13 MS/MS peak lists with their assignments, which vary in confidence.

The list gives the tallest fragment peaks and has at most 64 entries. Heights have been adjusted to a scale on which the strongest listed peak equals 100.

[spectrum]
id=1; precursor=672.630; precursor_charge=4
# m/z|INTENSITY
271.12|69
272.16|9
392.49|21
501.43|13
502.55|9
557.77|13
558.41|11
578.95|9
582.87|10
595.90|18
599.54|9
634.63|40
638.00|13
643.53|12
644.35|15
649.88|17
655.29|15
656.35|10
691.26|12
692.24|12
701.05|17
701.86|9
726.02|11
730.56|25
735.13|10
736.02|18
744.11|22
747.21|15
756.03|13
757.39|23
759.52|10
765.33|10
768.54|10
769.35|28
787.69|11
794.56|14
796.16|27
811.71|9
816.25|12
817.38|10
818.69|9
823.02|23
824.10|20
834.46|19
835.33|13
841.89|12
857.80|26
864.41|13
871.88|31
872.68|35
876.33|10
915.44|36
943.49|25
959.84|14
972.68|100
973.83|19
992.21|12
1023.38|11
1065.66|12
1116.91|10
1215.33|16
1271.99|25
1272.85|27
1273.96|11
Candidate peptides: unknown
Measured neutral mass: 2686.491 Da

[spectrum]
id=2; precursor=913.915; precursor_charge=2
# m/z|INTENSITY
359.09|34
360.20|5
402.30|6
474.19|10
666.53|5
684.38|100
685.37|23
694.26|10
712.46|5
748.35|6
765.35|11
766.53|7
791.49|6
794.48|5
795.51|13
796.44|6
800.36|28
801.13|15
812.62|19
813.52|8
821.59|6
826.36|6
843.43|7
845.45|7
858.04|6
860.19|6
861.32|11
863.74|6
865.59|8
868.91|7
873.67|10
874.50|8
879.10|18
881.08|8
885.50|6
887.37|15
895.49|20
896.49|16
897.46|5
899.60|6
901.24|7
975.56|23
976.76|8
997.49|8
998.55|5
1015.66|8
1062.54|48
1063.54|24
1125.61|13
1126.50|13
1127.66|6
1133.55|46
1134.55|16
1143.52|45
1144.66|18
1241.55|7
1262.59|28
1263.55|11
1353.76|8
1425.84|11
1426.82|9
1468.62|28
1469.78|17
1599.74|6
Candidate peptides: {"INC(pam)YEASYQPLDPDK": "90%"}
Formula: C80H119N19O28S
Intensity explained: 70%
Taxon: Mus musculus
Measured neutral mass: 1825.815 Da
Peak annotations:
| m/z | ion |
|---|---|
| 359.09 | y3 +PDK |
| 474.19 | y4 +D |
| 684.38 | y6 +PL |
| 812.62 | y7 +Q |
| 975.56 | y8 +Y |
| 1062.54 | y9 +S |
| 1133.55 | y10 +A |
| 1262.59 | y11 +E |
| 1425.84 | y12 +Y |
| 1599.74 | y13 +C(pam) |
| 800.36 | y13(2+) |
| 402.30 | b3 +INC(pam) |
| 694.26 | b5 +YE |
| 765.35 | b6 +A |
| 1143.52 | b9 +SYQ |
| 1353.76 | b11 +PL |
| 1468.62 | b12 +D |
| 794.48 | y7-18 |
| 791.49 | y13-18(2+) |
| 748.35 | b6-17 |
| 997.49 | b8-18 |
| 1125.61 | b9-18 |
| 360.20 | y3 iso1 |
| 685.37 | y6 iso1 |
| 766.53 | b6 iso1 |
| 813.52 | y7 iso1 |
| 1063.54 | y9 iso1 |
| 1134.55 | y10 iso1 |
| 1144.66 | b9 iso1 |
| 1263.55 | y11 iso1 |
| 1426.82 | y12 iso1 |
| 1469.78 | b12 iso1 |

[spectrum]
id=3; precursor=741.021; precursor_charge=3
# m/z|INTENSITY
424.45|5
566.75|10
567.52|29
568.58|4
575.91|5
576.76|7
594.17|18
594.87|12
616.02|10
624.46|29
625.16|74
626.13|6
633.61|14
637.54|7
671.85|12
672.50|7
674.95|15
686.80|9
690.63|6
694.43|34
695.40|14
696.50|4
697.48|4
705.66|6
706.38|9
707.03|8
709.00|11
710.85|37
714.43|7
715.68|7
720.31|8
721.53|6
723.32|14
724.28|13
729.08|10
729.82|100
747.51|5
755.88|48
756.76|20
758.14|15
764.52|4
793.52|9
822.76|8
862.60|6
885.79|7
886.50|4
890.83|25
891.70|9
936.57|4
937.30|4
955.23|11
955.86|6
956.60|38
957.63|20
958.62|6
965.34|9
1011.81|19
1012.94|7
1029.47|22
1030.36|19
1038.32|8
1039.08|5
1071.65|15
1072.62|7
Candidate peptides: {"QALEH(cam)KDRDDYVPYTGEK": "30%", "QALEHKD(cam)RDDYVPYTGEK": "25%"}
Too few site-determining ions to place the modification firmly.
Measured neutral mass: 2220.041 Da
Peak annotations for the leading candidate:
| m/z | ion |
|---|---|
| 694.43 | y6 |
| 956.60 | y8 +YV |
| 1071.65 | y9 +D |
| 671.85 | y11(2+) +RD |
| 729.82 | y12(2+) +D |
| 890.83 | y14(2+) +H(cam)K |
| 955.23 | y15(2+) +E |
| 1011.81 | y16(2+) +L |
| 674.95 | y16(3+) |
| 575.91 | b9(2+) |
| 633.61 | b10(2+) +D |
| 747.51 | b6-17 |
| 594.17 | y10(2+) or y14(3+) |
| 793.52 | y7 or y13(2+) |
| 1038.32 | b17(2+) or y17-18(2+) |
| 695.40 | y6 iso1 |
| 957.63 | y8 iso1 |
| 1072.62 | y9 iso1 |

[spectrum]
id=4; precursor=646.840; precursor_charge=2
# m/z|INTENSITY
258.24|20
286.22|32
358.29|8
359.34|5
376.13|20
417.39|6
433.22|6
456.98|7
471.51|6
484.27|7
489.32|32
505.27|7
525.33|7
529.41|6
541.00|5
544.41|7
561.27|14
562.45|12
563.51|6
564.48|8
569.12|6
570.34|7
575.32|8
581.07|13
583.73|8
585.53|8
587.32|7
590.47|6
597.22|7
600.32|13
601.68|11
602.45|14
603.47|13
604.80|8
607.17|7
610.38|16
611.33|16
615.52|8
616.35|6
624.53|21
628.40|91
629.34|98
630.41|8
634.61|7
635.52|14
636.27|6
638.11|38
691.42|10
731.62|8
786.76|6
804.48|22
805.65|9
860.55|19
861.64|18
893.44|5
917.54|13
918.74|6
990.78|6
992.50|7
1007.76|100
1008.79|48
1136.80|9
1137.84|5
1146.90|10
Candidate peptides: {"(cam)-VEFEELLQTK": "50%", "VE(cam)FEELLQTK": "35%"}
Too few site-determining ions to place the modification firmly.
Taxon: Mus musculus
Measured neutral mass: 1291.665 Da
Peak annotations for the leading candidate:
| m/z | ion |
|---|---|
| 489.32 | y4 |
| 602.45 | y5 +L |
| 731.62 | y6 +E |
| 860.55 | y7 +E |
| 1007.76 | y8 +F |
| 1136.80 | y9 +E |
| 286.22 | b2 +(cam)-VE |
| 433.22 | b3 +F |
| 691.42 | b5 +EE |
| 804.48 | b6 +L |
| 917.54 | b7 +L |
| 358.29 | y3-18 |
| 585.53 | y5-17 |
| 544.41 | b4-18 |
| 258.24 | a2 |
| 638.11 | prec-18(2+) |
| 805.65 | b6 iso1 |
| 1008.79 | y8 iso1 |
| 1137.84 | y9 iso1 |

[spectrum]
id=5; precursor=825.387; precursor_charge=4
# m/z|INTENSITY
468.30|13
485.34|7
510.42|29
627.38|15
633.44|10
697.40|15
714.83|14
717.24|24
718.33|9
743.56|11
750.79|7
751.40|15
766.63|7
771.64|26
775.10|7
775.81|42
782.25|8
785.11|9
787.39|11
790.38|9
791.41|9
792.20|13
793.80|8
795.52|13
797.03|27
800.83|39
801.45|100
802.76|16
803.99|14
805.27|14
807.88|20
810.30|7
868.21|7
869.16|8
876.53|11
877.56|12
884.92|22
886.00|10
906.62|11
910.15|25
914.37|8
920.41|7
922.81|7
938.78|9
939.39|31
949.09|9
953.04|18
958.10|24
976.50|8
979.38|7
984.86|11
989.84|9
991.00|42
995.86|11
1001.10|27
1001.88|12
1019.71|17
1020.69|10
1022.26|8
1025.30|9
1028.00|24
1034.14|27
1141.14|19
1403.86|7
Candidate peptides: {"SLENETLNKEEDC(cam)HS(ph)PTSKPPKPDQPLK": "85%"}
Formula: C136H221N38O53PS
Intensity explained: 15%
Taxon: Mus musculus
Measured neutral mass: 3297.519 Da
Peak annotations:
| m/z | ion |
|---|---|
| 485.34 | y4 |
| 697.40 | y6 +PD |
| 1019.71 | y9 +PPK |
| 510.42 | y9(2+) |
| 869.16 | y15(2+) |
| 949.09 | y16(2+) +C(cam) |
| 787.39 | b7 |
| 468.30 | y4-17 |
| 1022.26 | y18-98(2+) |
| 884.92 | b15-98(2+) |
| 1020.69 | y9 iso1 |

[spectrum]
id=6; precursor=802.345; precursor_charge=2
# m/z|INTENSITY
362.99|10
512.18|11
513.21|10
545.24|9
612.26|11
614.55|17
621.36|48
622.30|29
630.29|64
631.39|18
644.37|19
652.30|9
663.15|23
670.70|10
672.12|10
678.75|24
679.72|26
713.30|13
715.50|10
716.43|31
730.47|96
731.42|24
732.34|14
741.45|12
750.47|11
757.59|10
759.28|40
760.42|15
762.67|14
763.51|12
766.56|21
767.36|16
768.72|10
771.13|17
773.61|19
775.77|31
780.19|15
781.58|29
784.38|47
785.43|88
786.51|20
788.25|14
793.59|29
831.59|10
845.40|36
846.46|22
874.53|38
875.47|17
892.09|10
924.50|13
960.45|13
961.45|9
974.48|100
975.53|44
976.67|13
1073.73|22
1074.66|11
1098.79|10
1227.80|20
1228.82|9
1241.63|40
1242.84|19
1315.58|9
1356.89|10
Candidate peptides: {"SC(cam)DPAVEDPC(pam)GLNR": "65%"}
Measured neutral mass: 1602.675 Da
Peak annotations:
| m/z | ion |
|---|---|
| 730.47 | y6 |
| 845.40 | y7 +D |
| 974.48 | y8 +E |
| 1241.63 | y11 +PAV |
| 621.36 | y11(2+) |
| 362.99 | b3 +SC(cam)D |
| 630.29 | b6 +PAV |
| 759.28 | b7 +E |
| 1315.58 | b12 |
| 612.26 | b6-18 |
| 793.59 | prec-18(2+) |
| 631.39 | b6 iso1 |
| 731.42 | y6 iso1 |
| 760.42 | b7 iso1 |
| 846.46 | y7 iso1 |
| 975.53 | y8 iso1 |

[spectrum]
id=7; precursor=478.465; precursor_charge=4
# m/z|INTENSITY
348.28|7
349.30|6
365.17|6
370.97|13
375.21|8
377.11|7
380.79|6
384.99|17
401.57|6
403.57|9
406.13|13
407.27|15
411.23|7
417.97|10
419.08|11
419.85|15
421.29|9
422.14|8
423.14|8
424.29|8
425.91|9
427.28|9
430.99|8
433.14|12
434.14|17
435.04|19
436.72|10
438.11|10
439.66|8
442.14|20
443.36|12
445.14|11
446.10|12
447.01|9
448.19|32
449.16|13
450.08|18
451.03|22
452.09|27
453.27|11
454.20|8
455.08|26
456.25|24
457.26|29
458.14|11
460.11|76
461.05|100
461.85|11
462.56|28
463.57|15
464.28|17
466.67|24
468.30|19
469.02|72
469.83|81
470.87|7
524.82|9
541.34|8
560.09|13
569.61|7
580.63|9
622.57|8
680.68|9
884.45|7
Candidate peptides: no peptide assigned
Measured neutral mass: 1909.831 Da

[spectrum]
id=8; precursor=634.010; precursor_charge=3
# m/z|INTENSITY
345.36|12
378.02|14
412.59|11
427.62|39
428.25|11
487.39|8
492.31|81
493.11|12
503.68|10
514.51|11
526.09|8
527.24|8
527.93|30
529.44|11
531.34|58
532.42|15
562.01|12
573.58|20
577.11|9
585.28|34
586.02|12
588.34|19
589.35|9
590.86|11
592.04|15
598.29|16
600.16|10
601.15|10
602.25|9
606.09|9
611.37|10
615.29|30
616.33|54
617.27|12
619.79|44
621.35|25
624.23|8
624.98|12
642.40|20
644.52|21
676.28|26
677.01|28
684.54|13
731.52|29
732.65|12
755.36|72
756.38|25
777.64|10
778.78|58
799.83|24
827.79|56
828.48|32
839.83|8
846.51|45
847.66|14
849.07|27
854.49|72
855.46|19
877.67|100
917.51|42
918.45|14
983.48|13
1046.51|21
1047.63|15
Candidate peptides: {"(cam)-AERDILVEADSLWVVK": "55%", "AE(cam)RDILVEADSLWVVK": "5%", "AERD(cam)ILVEADSLWVVK": "5%"}
Too few site-determining ions to place the modification firmly.
Measured neutral mass: 1899.008 Da
Peak annotations for the leading candidate:
| m/z | ion |
|---|---|
| 345.36 | y3 +VVK |
| 531.34 | y4 +W |
| 644.52 | y5 +L |
| 731.52 | y6 +S |
| 846.51 | y7 +D |
| 917.51 | y8 +A |
| 1046.51 | y9 +E |
| 573.58 | y10(2+) +V |
| 642.40 | b5 |
| 755.36 | b6 +L |
| 854.49 | b7 +V |
| 983.48 | b8 +E |
| 492.31 | b8(2+) |
| 527.93 | b9(2+) +A |
| 585.28 | b10(2+) +D |
| 778.78 | b13(2+) +SLW |
| 827.79 | b14(2+) +V |
| 877.67 | b15(2+) +V |
| 619.79 | b11-18(2+) |
| 532.42 | y4 iso1 |
| 732.65 | y6 iso1 |
| 756.38 | b6 iso1 |
| 847.66 | y7 iso1 |
| 855.46 | b7 iso1 |
| 918.45 | y8 iso1 |
| 1047.63 | y9 iso1 |

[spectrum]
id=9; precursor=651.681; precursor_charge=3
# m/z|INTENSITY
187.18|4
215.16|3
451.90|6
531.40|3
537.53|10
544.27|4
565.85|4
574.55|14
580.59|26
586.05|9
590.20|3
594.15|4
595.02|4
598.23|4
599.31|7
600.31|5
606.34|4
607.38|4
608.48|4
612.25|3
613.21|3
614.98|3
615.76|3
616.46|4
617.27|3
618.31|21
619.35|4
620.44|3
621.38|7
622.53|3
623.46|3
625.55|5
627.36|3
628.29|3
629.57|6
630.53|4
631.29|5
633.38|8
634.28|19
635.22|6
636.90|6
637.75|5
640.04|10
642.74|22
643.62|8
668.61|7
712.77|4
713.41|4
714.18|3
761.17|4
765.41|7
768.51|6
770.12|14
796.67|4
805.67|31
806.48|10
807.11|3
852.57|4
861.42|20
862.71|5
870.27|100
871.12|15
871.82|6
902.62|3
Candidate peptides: {"TLEANTH(cam)VKHFSLAATR": "35%", "TLEANTHVK(cam)HFSLAATR": "25%", "TLEANTHVKH(cam)FSLAATR": "10%"}
Too few site-determining ions to place the modification firmly.
Measured neutral mass: 1952.021 Da
Peak annotations for the leading candidate:
| m/z | ion |
|---|---|
| 531.40 | y5 |
| 618.31 | y6 +S |
| 765.41 | y7 +F |
| 902.62 | y8 +H |
| 451.90 | y8(2+) |
| 770.12 | y13(2+) |
| 805.67 | y14(2+) +A |
| 537.53 | y14(3+) |
| 870.27 | y15(2+) +E |
| 580.59 | y15(3+) |
| 215.16 | b2 +TL |
| 574.55 | y15-18(3+) |
| 586.05 | b10-18(2+) |
| 187.18 | a2 |
| 861.42 | y15-17(2+) or y15-18(2+) |
| 619.35 | y6 iso1 |

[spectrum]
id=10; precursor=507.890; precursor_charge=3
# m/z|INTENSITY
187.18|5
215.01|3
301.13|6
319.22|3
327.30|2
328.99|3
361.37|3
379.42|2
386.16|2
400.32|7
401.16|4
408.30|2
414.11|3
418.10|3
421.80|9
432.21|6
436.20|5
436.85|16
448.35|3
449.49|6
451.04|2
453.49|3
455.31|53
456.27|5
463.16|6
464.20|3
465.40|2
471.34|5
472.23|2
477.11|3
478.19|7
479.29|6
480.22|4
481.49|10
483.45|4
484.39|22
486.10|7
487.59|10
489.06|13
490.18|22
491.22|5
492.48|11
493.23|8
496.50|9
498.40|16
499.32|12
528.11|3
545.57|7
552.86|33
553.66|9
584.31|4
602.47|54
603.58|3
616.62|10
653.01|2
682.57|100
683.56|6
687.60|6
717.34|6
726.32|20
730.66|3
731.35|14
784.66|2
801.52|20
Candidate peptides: {"ASC(cam)VFDIE(cam)AC(cam)HR": "50%", "ASC(cam)VFD(cam)IEAC(cam)HR": "5%"}
Too few site-determining ions to place the modification firmly.
Measured neutral mass: 1520.648 Da
Peak annotations for the leading candidate:
| m/z | ion |
|---|---|
| 421.80 | y6(2+) |
| 552.86 | y8(2+) +FD |
| 602.47 | y9(2+) +V |
| 682.57 | y10(2+) +C(cam) |
| 455.31 | y10(3+) |
| 484.39 | y11(3+) +S |
| 319.22 | b3 +ASC(cam) |
| 418.10 | b4 +V |
| 490.18 | b8(2+) |
| 301.13 | b3-18 |
| 481.49 | b8-18(2+) |

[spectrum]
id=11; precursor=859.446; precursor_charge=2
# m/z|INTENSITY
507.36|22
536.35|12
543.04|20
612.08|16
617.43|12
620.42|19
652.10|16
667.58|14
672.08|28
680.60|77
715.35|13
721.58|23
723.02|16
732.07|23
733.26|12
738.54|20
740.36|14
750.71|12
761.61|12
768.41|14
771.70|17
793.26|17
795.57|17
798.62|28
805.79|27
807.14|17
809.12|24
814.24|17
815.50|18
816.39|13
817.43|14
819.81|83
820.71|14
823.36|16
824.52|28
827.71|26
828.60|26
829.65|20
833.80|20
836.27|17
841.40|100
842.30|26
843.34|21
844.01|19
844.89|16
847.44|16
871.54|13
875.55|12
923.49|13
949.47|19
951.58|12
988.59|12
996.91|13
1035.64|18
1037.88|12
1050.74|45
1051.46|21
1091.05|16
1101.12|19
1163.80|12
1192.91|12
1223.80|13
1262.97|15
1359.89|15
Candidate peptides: {"ELDPVLTEVTLM(ox)NAR at M+1": "99%"}
Formula: C73H125N19O26S
Intensity explained: 21%
Taxon: Mus musculus
Measured neutral mass: 1716.877 Da (M+1 peak)
Peak annotations:
| m/z | ion |
|---|---|
| 507.36 | y4 |
| 620.42 | y5 +L |
| 721.58 | y6 +T |
| 949.47 | y8 +EV |
| 1050.74 | y9 +T |
| 1163.80 | y10 +L |
| 1262.97 | y11 +V |
| 1359.89 | y12 +P |
| 680.60 | y12(2+) |
| 667.58 | b6 |
| 768.41 | b7 +T |
| 536.35 | b5-18 |

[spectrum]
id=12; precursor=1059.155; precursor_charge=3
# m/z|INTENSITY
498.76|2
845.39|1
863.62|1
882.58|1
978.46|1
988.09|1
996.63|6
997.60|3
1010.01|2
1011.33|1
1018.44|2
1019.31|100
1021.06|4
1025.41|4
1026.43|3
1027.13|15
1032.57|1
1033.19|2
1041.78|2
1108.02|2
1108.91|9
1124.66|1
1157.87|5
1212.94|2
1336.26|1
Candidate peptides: {"SQSSDTEQPS(ph)PTSGGGKVAAVQPPEEGPSRK": "50%"}
Measured neutral mass: 3174.443 Da
Peak annotations:
| m/z | ion |
|---|---|
| 996.63 | y9 |
| 1025.41 | y21(2+) |
| 1108.91 | y22(2+) +S(ph) |
| 1108.02 | y23-98(2+) |
| 1041.78 | b22-98(2+) |
| 997.60 | y9 iso1 |

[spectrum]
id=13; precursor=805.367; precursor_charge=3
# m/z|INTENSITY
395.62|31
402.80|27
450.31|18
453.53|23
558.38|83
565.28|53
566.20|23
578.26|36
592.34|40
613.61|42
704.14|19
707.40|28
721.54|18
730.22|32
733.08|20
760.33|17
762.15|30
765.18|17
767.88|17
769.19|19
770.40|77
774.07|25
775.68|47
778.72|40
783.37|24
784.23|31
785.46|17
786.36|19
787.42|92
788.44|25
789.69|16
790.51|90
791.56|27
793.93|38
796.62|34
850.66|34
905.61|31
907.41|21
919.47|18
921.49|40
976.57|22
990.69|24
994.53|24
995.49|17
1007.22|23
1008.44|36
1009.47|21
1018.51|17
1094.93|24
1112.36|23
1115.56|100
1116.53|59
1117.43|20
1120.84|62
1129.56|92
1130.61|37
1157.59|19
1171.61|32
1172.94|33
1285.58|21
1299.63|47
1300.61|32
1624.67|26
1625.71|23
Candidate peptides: {"RINC(pam)YEASYQPLDPDKC(cam)DR": "65%"}
Measured neutral mass: 2413.079 Da
Peak annotations:
| m/z | ion |
|---|---|
| 450.31 | y3 +C(cam)DR |
| 578.26 | y4 +K |
| 790.51 | y6 +PD |
| 905.61 | y7 +D |
| 453.53 | y7(2+) |
| 1018.51 | y8 +L |
| 1115.56 | y9 +P |
| 704.14 | y11(2+) +YQ |
| 565.28 | y14(3+) +EAS |
| 1129.56 | y18(2+) |
| 721.54 | b5 |
| 921.49 | b7 +EA |
| 1008.44 | b8 +S |
| 1171.61 | b9 +Y |
| 1299.63 | b10 +Q |
| 1624.67 | b13 +PLD |
| 1120.84 | b18(2+) |
| 774.07 | y13-18(2+) |
| 1007.22 | y16-18(2+) |
| 558.38 | b4 or y9(2+) |
| 791.56 | y6 iso1 |
| 1009.47 | b8 iso1 |
| 1116.53 | y9 iso1 |
| 1300.61 | b10 iso1 |
| 1625.71 | b13 iso1 |

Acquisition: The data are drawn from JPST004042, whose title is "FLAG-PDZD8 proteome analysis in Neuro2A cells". The sample comes from Mus musculus. Digestion of the proteins employed trypsin. Acquisition was done on LTQ Orbitrap. Fragment m/z values are accurate only to about 0.5.